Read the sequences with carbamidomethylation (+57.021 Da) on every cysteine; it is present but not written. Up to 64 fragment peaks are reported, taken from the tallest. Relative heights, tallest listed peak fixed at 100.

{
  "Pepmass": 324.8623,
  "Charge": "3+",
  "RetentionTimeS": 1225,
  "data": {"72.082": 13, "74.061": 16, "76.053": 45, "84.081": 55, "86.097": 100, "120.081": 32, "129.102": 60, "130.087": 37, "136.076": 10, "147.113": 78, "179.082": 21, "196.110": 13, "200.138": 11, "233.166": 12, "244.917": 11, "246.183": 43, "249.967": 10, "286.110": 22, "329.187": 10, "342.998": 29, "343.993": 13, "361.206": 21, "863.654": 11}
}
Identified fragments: y1 +K 147.113, y1^2 74.061, y2 +V 246.183, y3 +D 361.206, b2 +AK 200.138, b3 +E 329.187, y1-18 129.102, y1-17 130.087, Imm-V 72.082, Imm-K-17 84.081, Imm-L/I 86.097
Top hit: AKELGLDVK
Confidence: secure
Calculated monoisotopic mass: 971.5651 Da
Precursor error: -0.1 ppm
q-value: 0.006
Protein match: Translation initiation factor IF-2 (infB, Q04LW0)
Position in protein: 24-32
Order taken from the database: A1-K2, L4-L6

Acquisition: Organisms in this study: Streptococcus pneumoniae TIGR4 and Streptococcus pneumoniae D39. Experimental condition: strain: TIGR4; genotype: wild type; material: cell lysate; extract: size-exclusion fractions 4-5, >10 kDa, SDS-PAGE band. The protein sample was treated with trypsin for digestion. Which instrument? Q Exactive HF.